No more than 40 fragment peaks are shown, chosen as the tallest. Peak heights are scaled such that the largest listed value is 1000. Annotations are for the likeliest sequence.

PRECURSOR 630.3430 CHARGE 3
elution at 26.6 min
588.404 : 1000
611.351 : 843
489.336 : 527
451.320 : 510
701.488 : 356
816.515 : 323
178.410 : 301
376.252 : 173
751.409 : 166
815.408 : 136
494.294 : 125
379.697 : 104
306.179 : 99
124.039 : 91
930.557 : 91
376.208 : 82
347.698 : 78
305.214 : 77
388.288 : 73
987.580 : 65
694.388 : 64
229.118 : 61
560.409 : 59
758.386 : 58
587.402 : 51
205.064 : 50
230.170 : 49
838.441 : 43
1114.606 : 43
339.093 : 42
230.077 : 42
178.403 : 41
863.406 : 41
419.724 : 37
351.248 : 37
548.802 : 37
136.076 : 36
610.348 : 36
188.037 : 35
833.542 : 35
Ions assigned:
GM[+15.9949] internal	205.064
ID internal	229.118
DN internal	230.077
intact tag	305.214
y2^2+	306.179
y3-64^2+	347.698
b1	376.252
y3^2+	379.697
y1	451.320
b2	489.336
a3	560.409
b3	588.404
y2	611.351
y3-64	694.388
b4	701.488
y4-64	751.409
y3	758.386
y4	815.408
b5	816.515
y5-64	838.441
b6	930.557
b7	987.580
b9-17	1114.606
Hits:
#1 [+304.2071]-ALVIDNGSGM[+15.9949]C[+57.0215]K[+304.2071] [secure]
Modified residues: a TMTpro tag on the N-terminus, oxidation on M10, carbamidomethylation on C11 and a TMTpro tag on K12
Elemental formula: C67[13C]14H139N17[15N]4O25S2
Calculated mass: 1888.0044 Da
Error: +1.5 ppm
Cleavages seen: 11 of 11
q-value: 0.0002
Protein match: Actin, cytoplasmic 2 (ACTG1, P63261)
Location: 7-18
Measured neutral mass: 1888.007 Da
Termini: one end was not made by the enzyme
Order taken from the database: none

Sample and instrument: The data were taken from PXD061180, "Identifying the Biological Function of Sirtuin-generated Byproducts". Organism(s): Homo sapiens. Sample conditions: strain: HCT116; material: cell lysate; extract: soluble fraction after 48-58 °C heat gradient; multiplexed treatments: water control, O-acetyl-ADP-ribose, ADP-ribose, nicotinamide, NAD, AMP (1 mM each). enzyme=trypsin. The peptide ions were fragmented by HCD; the mass spectrometer was Orbitrap Fusion Lumos.